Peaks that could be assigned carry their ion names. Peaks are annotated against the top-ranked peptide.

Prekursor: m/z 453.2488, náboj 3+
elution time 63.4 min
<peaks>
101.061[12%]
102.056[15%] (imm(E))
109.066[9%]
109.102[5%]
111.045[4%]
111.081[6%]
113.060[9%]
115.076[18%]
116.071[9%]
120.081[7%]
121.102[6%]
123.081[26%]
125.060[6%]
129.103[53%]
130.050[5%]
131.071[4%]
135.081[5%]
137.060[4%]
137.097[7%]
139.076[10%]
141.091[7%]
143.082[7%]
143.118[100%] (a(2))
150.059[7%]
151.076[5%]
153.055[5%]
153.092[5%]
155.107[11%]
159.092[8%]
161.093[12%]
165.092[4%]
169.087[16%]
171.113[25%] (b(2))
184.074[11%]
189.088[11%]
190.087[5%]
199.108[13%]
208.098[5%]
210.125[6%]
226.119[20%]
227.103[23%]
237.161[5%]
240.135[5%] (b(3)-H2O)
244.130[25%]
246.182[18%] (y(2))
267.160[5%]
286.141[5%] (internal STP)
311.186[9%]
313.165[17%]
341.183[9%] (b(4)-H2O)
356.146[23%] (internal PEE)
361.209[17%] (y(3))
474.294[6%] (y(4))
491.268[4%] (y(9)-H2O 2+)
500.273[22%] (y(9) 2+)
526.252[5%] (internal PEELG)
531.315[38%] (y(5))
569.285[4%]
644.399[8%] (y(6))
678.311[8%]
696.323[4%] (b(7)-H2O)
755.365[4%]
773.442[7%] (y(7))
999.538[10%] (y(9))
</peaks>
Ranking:
  GISTPEELGLDKV, probability 99%
Mods: none
Formula: C59H100N14O22
Calculated monoisotopic mass: 1356.7137 Da
Cleavages seen: 8 of 12
Source protein: Cytochrome c oxidase subunit 5A, mitochondrial (Cox5a, P12787)
Position in protein: 134-146
Taxon: Mus musculus
Measured neutral mass: 1356.725 Da
Residues the ladder does not order: G1-I2, S3-T4, P5-E6, K12-V13

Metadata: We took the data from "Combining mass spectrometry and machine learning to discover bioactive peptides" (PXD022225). The sample was obtained from Mus musculus. Sample details: material: brain; strain: C57BL/KS; genotype: Lepr db/+; health: lean control; time: age 15 weeks. A protease was not used on the sample before the peptides were measured. Fragmentation technique: HCD.